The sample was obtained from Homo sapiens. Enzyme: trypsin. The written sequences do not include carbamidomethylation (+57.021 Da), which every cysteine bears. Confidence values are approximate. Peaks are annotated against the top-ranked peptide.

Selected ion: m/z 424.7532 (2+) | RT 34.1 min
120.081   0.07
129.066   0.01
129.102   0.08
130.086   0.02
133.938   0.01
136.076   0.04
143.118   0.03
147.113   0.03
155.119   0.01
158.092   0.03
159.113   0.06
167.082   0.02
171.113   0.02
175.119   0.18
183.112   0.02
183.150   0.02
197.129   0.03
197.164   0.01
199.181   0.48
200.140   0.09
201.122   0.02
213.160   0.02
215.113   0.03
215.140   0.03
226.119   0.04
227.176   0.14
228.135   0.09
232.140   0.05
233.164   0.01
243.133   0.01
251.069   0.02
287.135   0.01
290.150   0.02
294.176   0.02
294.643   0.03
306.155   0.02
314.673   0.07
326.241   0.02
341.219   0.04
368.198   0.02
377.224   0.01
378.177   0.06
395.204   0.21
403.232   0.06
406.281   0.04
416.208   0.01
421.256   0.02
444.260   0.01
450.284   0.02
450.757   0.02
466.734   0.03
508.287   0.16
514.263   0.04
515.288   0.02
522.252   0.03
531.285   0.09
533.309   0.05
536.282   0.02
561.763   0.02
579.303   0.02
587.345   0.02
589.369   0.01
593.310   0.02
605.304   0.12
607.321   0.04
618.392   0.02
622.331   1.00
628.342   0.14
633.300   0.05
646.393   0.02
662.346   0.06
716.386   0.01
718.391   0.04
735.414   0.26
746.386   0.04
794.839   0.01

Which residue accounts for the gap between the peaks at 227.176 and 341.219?
The interval measures 114.043 and matches asparagine (N), residue mass 114.043.

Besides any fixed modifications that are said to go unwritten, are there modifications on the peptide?
No modifications to list.

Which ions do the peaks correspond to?
| m/z | ion |
|---|---|
| 136.076 | imm(Y) |
| 158.092 | y1-NH3 |
| 175.119 | y1 |
| 199.181 | a2 |
| 200.140 | LN-CO internal |
| 215.113 | y2-NH3 |
| 227.176 | b2 |
| 228.135 | LN internal |
| 232.140 | y2 |
| 341.219 | b3 |
| 378.177 | y3-NH3 |
| 395.204 | y3 |
| 508.287 | y4 |
| 605.304 | y5-NH3 |
| 622.331 | y5 |
| 718.391 | y6-NH3 |
| 735.414 | y6 |

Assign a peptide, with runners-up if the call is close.
LLNIYGR
Chance of being right: 99%
Looks chimeric with: KVFASLPQVER, charge 3, m/z 425.25; its peaks: y3 403.232, y4 531.285, b5 533.309, y5 628.342, b6 646.393